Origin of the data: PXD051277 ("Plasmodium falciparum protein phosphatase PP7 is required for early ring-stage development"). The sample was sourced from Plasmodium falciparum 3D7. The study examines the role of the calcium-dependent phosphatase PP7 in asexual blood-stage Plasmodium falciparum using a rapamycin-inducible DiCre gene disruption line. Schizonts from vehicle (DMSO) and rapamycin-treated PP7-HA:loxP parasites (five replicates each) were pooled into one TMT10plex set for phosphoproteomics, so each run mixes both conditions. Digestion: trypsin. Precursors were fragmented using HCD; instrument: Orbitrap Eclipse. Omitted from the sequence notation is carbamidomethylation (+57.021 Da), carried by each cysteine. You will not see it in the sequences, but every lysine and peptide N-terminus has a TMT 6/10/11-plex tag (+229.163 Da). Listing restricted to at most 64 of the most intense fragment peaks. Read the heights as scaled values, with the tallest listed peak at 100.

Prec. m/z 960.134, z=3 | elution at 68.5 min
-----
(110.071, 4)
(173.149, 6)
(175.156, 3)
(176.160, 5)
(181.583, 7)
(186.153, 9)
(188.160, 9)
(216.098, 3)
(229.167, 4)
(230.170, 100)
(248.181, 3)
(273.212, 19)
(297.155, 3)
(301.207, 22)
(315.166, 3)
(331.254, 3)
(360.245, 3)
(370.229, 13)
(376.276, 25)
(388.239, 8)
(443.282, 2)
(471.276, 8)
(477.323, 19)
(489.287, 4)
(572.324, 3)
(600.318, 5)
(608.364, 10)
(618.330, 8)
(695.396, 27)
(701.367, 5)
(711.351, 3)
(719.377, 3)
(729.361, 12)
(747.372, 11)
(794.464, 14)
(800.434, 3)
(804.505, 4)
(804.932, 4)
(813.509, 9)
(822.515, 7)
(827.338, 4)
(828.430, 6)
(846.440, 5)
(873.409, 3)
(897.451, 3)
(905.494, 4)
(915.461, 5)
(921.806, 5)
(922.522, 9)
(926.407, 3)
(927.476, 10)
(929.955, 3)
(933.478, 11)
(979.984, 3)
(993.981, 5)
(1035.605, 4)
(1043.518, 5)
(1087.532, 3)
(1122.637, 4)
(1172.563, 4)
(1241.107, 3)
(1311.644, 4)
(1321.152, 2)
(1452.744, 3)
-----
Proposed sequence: ASTEEVS(+79.97)QERSENSIQVSMTK
Match confidence: strong, 90%
Formula: C109[13C]8H199N30[15N]2O47PS; Theoretical neutral mass: 2877.3833 Da; Explained intensity: 77%; Cleavages seen: 17 of 20; From protein: Endonuclease ALBA3 (ALBA3, Q8IJX8); Protein positions: 2-22; Organism: Plasmodium falciparum; Neutral mass: 2877.380 Da; Stretches of unproven order: Q8-E9, S11-N13
Annotation:
-----
(110.071, 4) unassigned
(173.149, 6) unassigned
(175.156, 3) unassigned
(176.160, 5) unassigned
(181.583, 7) unassigned
(186.153, 9) unassigned
(188.160, 9) unassigned
(216.098, 3) unassigned
(229.167, 4) unassigned
(230.170, 100) cleaved tag
(248.181, 3) unassigned
(273.212, 19) a1
(297.155, 3) NSI-H2O internal
(301.207, 22) b1
(315.166, 3) NSI internal
(331.254, 3) unassigned
(360.245, 3) a2
(370.229, 13) b2-H2O
(376.276, 25) y1
(388.239, 8) b2
(443.282, 2) unassigned
(471.276, 8) b3-H2O
(477.323, 19) y2
(489.287, 4) b3
(572.324, 3) unassigned
(600.318, 5) b4-H2O
(608.364, 10) y3
(618.330, 8) b4
(695.396, 27) y4
(701.367, 5) unassigned
(711.351, 3) unassigned
(719.377, 3) a5
(729.361, 12) b5-H2O
(747.372, 11) b5
(794.464, 14) y5
(800.434, 3) unassigned
(804.505, 4) unassigned
(804.932, 4) y12++
(813.509, 9) unassigned
(822.515, 7) unassigned
(827.338, 4) unassigned
(828.430, 6) b6-H2O
(846.440, 5) b6
(873.409, 3) b14-H3PO4++
(897.451, 3) unassigned
(905.494, 4) y6-NH3
(915.461, 5) b7-H3PO4
(921.806, 5) unassigned
(922.522, 9) y6
(926.407, 3) unassigned
(927.476, 10) p-H3PO4+++
(929.955, 3) b15-H3PO4++
(933.478, 11) y14++
(979.984, 3) unassigned
(993.981, 5) b16-H3PO4++
(1035.605, 4) y7
(1043.518, 5) b8-H3PO4
(1087.532, 3) unassigned
(1122.637, 4) y8
(1172.563, 4) b9-H3PO4
(1241.107, 3) unassigned
(1311.644, 4) unassigned
(1321.152, 2) unassigned
(1452.744, 3) y11
-----